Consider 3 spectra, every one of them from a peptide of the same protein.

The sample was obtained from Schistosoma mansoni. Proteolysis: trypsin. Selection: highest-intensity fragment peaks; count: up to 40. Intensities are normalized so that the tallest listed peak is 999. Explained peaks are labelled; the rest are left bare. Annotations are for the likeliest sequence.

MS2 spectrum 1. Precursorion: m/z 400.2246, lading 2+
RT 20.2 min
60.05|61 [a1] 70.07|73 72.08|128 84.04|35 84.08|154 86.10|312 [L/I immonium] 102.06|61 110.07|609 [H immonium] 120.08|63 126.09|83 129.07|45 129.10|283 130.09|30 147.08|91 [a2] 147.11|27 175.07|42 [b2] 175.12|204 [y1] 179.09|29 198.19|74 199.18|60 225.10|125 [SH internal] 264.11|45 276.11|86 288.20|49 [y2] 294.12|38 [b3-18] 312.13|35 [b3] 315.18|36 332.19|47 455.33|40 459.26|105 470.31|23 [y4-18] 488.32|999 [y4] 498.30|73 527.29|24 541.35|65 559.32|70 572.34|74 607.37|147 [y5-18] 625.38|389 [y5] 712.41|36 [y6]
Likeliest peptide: SSHSLLR
Match confidence: secure

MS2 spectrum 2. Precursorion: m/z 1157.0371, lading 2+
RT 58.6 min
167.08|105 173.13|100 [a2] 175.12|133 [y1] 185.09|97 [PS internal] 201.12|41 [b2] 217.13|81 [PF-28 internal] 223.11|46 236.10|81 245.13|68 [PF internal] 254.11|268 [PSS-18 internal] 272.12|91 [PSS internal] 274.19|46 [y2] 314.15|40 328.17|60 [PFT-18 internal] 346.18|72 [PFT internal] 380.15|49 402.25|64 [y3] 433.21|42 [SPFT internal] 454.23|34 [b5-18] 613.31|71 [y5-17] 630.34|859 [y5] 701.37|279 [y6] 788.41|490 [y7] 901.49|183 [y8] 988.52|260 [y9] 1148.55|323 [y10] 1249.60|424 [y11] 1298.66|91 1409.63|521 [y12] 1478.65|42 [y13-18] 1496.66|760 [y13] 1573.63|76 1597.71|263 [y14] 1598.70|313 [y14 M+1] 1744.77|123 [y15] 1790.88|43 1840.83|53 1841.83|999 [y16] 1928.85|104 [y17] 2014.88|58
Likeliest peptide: SLPSSPFTSC(cam)TC(cam)SLSAPMQVR
Match confidence: secure

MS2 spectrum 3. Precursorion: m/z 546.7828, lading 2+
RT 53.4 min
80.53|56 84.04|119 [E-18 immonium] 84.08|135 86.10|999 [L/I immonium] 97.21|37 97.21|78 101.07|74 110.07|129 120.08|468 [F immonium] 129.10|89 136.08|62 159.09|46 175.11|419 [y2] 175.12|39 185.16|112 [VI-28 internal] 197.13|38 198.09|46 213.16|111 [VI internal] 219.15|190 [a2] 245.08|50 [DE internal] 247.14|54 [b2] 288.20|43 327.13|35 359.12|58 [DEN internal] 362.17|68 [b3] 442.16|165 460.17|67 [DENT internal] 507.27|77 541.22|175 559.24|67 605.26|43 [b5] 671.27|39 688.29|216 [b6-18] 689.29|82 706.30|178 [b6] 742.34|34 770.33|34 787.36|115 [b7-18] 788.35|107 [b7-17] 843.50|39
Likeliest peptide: FVDENTVIVG
Match confidence: secure

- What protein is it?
  Cytochrome b-c1 complex subunit Rieske, mitochondrial (G4VNI0).

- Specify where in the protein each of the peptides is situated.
  SSHSLLR (44-50), SLPSSPFTSCTCSLSAPMQVR (51-71), FVDENTVIVG (261-270).

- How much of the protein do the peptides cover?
  Residue count: 38 covered of 270 total (14%).